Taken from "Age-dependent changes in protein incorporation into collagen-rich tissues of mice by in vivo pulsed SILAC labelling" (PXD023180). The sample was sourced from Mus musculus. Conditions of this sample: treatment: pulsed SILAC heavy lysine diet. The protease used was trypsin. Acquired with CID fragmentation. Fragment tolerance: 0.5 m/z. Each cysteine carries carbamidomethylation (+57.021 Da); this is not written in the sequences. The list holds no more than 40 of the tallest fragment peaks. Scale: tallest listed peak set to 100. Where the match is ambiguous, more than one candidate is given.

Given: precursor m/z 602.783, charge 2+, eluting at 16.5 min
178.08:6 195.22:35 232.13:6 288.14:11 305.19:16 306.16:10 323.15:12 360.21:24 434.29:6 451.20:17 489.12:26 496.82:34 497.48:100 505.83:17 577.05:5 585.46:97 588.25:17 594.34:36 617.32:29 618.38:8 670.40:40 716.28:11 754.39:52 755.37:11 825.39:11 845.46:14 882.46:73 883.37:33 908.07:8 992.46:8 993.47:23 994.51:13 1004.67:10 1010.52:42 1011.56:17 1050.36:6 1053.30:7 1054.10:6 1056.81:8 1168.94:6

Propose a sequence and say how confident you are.
1. GHQGAHQEQGR (high)

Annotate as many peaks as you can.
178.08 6 b(2)-NH3+
195.22 35 b(2)+
232.13 6 y(2)+
288.14 11 n/a
305.19 16 b(3)-H2O+
306.16 10 n/a
323.15 12 b(3)+
360.21 24 y(3)+
434.29 6 b(5)-NH3+
451.20 17 b(5)+
489.12 26 y(4)+
496.82 34 y(9)-H2O++
497.48 100 n/a
505.83 17 y(9)++
577.05 5 n/a
585.46 97 n/a
588.25 17 b(6)+
594.34 36 n/a
617.32 29 y(5)+
618.38 8 y(5)+ 13C
670.40 40 n/a
716.28 11 b(7)+
754.39 52 y(6)+
755.37 11 y(6)+ 13C
825.39 11 y(7)+
845.46 14 b(8)+
882.46 73 y(8)+
883.37 33 y(8)+ 13C
908.07 8 n/a
992.46 8 y(9)-H2O+
993.47 23 y(9)-NH3+
994.51 13 y(9)-NH3+ 13C
1004.67 10 n/a
1010.52 42 y(9)+
1011.56 17 y(9)+ 13C
1050.36 6 n/a
1053.30 7 n/a
1054.10 6 n/a
1056.81 8 n/a
1168.94 6 n/a

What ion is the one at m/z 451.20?
You are looking at b(5)+ at m/z 451.20, which corresponds to the first 5 residues (GHQGA), charge 1+.

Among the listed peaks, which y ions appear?
y2, y3, y4, y5, y6, y7, y8 and y9.